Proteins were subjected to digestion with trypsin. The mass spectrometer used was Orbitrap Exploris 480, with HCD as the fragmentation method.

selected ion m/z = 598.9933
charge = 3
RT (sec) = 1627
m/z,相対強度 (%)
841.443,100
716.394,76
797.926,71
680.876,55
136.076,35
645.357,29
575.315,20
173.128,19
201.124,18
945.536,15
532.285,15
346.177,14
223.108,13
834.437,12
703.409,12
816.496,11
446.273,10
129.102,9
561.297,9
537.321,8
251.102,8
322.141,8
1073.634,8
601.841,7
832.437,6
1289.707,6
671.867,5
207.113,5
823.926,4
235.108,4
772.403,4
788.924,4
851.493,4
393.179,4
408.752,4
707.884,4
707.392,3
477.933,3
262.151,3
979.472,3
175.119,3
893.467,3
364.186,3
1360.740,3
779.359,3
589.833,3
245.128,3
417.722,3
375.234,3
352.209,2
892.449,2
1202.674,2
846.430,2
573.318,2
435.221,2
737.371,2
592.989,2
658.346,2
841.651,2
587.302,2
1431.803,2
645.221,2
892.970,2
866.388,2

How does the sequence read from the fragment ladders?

The precursor at m/z 598.9933 with charge 3+ has a neutral mass of 1793.958 Da.

y series, read from the C-terminus, beginning at water plus a proton (19.018):
y1 175.119: +156.101 = R
y2 262.151: +87.032 = S
y3 375.234: +113.083 = L/I
y4 446.273: +71.039 = A
y5 575.315: +129.042 = E
y6 703.409: +128.094 = K
y7 816.496: +113.087 = L/I
y8 945.536: +129.040 = E
y9 1073.634: +128.098 = K
y10 1202.674: +129.040 = E
y11 1289.707: +87.033 = S
y12 1360.740: +71.033 = A
Subtracting the last y ion from MH+: 434.23 = a gap, left open

b series | from N-terminus | start H+ (1.007):
b2 201.124: +200.117 = a gap that could be L/I + S, or T + V
b3 364.186: +163.062 = Y
b4 435.221: +71.035 = A
b? 979.472: +544.251 = a gap, left open

Result: [200.117]YAASEKELKEALSR, incomplete where a mass is shown. Leu and Ile weigh the same, so both are written L.

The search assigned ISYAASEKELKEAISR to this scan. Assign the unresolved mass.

200.117 = IS (calculated 200.116)
The peptide's calculated mass is 1793.952 Da.

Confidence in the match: 0.99
Annotated peaks: 175.119 y(1), 262.151 y(2), 375.234 y(3), 446.273 y(4), 575.315 y(5), 703.409 y(6), 352.209 y(6)++, 816.496 y(7), 408.752 y(7)++, 945.536 y(8), 1073.634 y(9), 537.321 y(9)++, 1202.674 y(10), 601.841 y(10)++, 1289.707 y(11), 645.357 y(11)++, 1360.740 y(12), 680.876 y(12)++, 716.394 y(13)++, 477.933 y(13)+++, 797.926 y(14)++, 532.285 y(14)+++, 841.443 y(15)++, 561.297 y(15)+++, 201.124 b(2), 364.186 b(3), 435.221 b(4), 979.472 b(9), 245.128 y(2)-NH3, 671.867 y(12)-H2O++, 707.392 y(13)-H2O++, 707.884 y(13)-NH3++, 788.924 y(14)-H2O++, 832.437 y(15)-H2O++, 346.177 b(3)-H2O, 173.128 a(2), 592.989 precursor-H2O+++, 207.113 internal YA-CO, 223.108 internal SY-CO, 235.108 internal YA, 251.102 internal SY, 322.141 internal SYA, 393.179 internal SYAA, 136.076 immonium Y